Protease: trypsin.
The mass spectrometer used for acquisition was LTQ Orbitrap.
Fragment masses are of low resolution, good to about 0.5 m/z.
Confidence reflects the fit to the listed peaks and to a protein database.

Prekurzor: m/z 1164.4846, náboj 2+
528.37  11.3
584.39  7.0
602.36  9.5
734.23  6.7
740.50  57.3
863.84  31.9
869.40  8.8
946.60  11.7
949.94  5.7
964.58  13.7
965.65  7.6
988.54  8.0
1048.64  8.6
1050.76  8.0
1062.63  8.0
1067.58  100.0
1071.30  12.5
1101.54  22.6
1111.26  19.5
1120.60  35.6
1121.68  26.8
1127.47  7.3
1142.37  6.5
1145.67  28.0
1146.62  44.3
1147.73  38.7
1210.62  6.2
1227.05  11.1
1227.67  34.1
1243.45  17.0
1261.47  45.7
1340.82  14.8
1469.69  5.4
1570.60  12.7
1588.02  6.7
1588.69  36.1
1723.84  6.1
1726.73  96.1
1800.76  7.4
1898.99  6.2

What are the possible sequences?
{"GEGWGDPC(+57.02)ELC(+57.02)PTEPDEAFR(+6.02)": "secure"}

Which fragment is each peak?
528.37  y(4)
740.50  y(6)
869.40  y(7)
1067.58  y(9)
1227.67  y(10)
1340.82  y(11)
1469.69  y(12)
1726.73  y(14)
863.84  y(14)^2+
1898.99  y(16)
949.94  y(16)^2+
1071.30  y(18)^2+
602.36  b(6)
988.54  b(9)
1101.54  b(10)
1261.47  b(11)
1588.69  b(14)
1800.76  b(16)
1050.76  y(9)-NH3
1210.62  y(10)-NH3
1062.63  y(18)-H2O^2+
584.39  b(6)-H2O
1243.45  b(11)-H2O
1570.60  b(14)-H2O

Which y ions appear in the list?
y4, y6, y7, y9, y10, y11, y12, y14, y16 and y18.

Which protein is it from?
Fibrillin-1 (Fbn1, Q61554), residues 2091 to 2110.